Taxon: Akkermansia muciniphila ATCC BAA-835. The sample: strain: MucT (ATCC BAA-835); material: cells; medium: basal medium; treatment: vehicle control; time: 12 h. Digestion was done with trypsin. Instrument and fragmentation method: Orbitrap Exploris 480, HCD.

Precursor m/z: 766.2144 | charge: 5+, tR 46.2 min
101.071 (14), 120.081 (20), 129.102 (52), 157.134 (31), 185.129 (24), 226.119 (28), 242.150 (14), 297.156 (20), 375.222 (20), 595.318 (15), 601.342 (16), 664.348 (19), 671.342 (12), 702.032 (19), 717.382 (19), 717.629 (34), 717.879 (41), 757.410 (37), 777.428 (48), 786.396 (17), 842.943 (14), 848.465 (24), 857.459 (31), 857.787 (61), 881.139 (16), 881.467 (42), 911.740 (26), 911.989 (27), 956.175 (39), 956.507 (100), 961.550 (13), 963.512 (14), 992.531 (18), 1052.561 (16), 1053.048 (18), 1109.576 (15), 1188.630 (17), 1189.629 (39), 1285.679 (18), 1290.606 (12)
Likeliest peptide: LAPGKFYALPQAPQQYKQLLMVAGMERYFQIAR
Reliability: 0.90
Modifications: none
Calculated mass: 3826.0215 Da
Precursor mass error: +3.7 ppm
Intensity explained: 57%
Bond coverage: 10 of 32
From protein: Aspartate--tRNA(Asp/Asn) ligase (aspS, B2UKU7)
Fragment annotation:
101.071 14 Q immonium
120.081 20 F immonium
129.102 52 unknown
157.134 31 a2
185.129 24 b2
226.119 28 int APG
242.150 14 unknown
297.156 20 int PQA
375.222 20 unknown
595.318 15 unknown
601.342 16 unknown
664.348 19 int PGKFYA
671.342 12 y11^2
702.032 19 unknown
717.382 19 unknown
717.629 34 unknown
717.879 41 unknown
757.410 37 unknown
777.428 48 b7
786.396 17 y13^2
842.943 14 y14^2
848.465 24 b8
857.459 31 y21^3
857.787 61 y21^3 isotope
881.139 16 y22^3
881.467 42 y22^3 isotope
911.740 26 unknown
911.989 27 unknown
956.175 39 y24^3
956.507 100 y24^3 isotope
961.550 13 b9
963.512 14 y16^2
992.531 18 unknown
1052.561 16 unknown
1053.048 18 unknown
1109.576 15 unknown
1188.630 17 unknown
1189.629 39 unknown
1285.679 18 y21^2
1290.606 12 unknown